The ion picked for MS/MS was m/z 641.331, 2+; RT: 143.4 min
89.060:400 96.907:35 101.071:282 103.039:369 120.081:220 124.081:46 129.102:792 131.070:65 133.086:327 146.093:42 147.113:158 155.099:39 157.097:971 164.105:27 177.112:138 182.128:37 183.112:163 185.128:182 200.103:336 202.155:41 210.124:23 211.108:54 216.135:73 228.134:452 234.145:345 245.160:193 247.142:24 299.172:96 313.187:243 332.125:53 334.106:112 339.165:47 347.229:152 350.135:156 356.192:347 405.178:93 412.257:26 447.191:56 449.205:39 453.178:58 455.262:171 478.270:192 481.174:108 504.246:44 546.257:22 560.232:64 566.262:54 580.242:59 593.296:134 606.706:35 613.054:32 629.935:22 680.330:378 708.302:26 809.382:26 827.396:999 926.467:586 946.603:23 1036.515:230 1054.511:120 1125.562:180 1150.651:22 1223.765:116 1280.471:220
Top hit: (+43.01)-LAQVFSDMISK
Confidence: moderate, 80%
Close rivals: none close
Observed mass: 1280.647 Da
Peak identities:
- 101.071: imm(Q)
- 120.081: imm(F)
- 129.102: a1
- 147.113: y1
- 157.097: b1
- 200.103: internal-AQ
- 210.124: b2-18
- 216.135: y2-18
- 228.134: b2
- 234.145: y2
- 247.142: internal-VF
- 299.172: internal-AQV
- 332.125: internal-FSD-18
- 334.106: internal-SDM
- 339.165: b3-17
- 347.229: y3
- 350.135: internal-FSD
- 356.192: b3
- 447.191: internal-SDMI
- 449.205: internal-VFSD
- 455.262: b4
- 478.270: y4
- 481.174: internal-FSDM
- 593.296: y5
- 680.330: y6
- 809.382: y7-18
- 827.396: y7
- 926.467: y8
- 1036.515: y9-18
- 1125.562: y10

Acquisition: Species: Rattus norvegicus. Cleavage enzyme: trypsin. Instrument for these spectra: Q Exactive.